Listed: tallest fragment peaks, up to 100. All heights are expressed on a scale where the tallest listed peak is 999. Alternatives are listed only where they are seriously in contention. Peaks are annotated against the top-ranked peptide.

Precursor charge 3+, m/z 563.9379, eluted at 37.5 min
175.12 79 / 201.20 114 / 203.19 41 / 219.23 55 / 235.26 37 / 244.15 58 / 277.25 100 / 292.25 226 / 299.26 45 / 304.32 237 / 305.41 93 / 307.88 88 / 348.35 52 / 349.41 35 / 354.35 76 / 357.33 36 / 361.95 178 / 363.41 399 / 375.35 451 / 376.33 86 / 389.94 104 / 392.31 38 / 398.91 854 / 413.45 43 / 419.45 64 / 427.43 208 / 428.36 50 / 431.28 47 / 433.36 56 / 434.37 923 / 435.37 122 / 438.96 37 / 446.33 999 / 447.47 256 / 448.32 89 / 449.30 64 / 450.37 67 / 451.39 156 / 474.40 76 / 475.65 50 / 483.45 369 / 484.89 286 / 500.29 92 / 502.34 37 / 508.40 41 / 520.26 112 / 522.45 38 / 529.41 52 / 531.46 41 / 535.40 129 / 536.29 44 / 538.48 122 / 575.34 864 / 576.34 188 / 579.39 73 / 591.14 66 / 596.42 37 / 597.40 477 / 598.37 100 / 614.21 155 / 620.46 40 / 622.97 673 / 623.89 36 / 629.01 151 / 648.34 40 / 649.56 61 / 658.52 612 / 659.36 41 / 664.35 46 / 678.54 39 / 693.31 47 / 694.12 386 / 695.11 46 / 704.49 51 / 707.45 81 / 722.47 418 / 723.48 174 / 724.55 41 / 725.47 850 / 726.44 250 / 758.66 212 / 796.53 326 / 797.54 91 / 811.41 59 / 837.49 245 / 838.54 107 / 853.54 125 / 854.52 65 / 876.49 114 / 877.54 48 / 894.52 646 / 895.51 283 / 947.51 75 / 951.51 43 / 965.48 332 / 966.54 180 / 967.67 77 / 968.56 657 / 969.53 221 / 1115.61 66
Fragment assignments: 304.32 y(2) +ER; 375.35 y(3) +A; 446.33 y(4) +A; 575.34 y(5) +E; 722.47 y(6) +F; 361.95 y(6)++; 837.49 y(7) +D; 419.45 y(7)++; 894.52 y(8) +G; 965.48 y(9) +A; 483.45 y(9)++; 629.01 y(11)++ +YQ; 434.37 b(1) +[+304.2054]-E; 597.40 b(2) +Y; 725.47 b(3) +Q; 363.41 b(3)++; 796.53 b(4) +A; 853.54 b(5) +G; 427.43 b(5)++; 968.56 b(6) +D; 484.89 b(6)++; 1115.61 b(7) +F; 622.97 b(8)++ +E; 658.52 b(9)++ +A; 694.12 b(10)++ +A; 758.66 b(11)++ +E; 357.33 y(3)-H2O; 704.49 y(6)-H2O; 876.49 y(8)-H2O; 947.51 y(9)-H2O; 538.48 y(10)-H2O++; 579.39 b(2)-H2O; 707.45 b(3)-H2O; 951.51 b(6)-NH3; 376.33 y(3) 13C; 435.37 b(1) 13C; 447.47 y(4) 13C; 576.34 y(5) 13C; 598.37 b(2) 13C; 723.48 y(6) 13C; 726.44 b(3) 13C; 797.54 b(4) 13C; 838.54 y(7) 13C; 854.52 b(5) 13C; 877.54 y(8)-H2O 13C; 895.51 y(8) 13C; 966.54 y(9) 13C; 969.53 b(6) 13C
Peptide call: [+304.2054]-EYQAGDFEAAER (very high, 99%)
Modifications: an iTRAQ 8-plex tag on the N-terminus | Elemental formula: C66[13C]7H108N19[15N]O26 | Explained intensity: 77% | Cleavages seen: 11 of 11 | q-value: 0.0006 | Measured neutral mass: 1688.792 Da

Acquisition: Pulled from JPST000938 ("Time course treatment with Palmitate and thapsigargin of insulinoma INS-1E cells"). Source organism: Rattus rattus. Sample details: material: INS-1E insulinoma cells; strain: INS-1E. Proteins were subjected to digestion with trypsin. The spectra come from LTQ Orbitrap Velos, and fragmentation was by CID. Fragment m/z values are accurate only to about 0.5.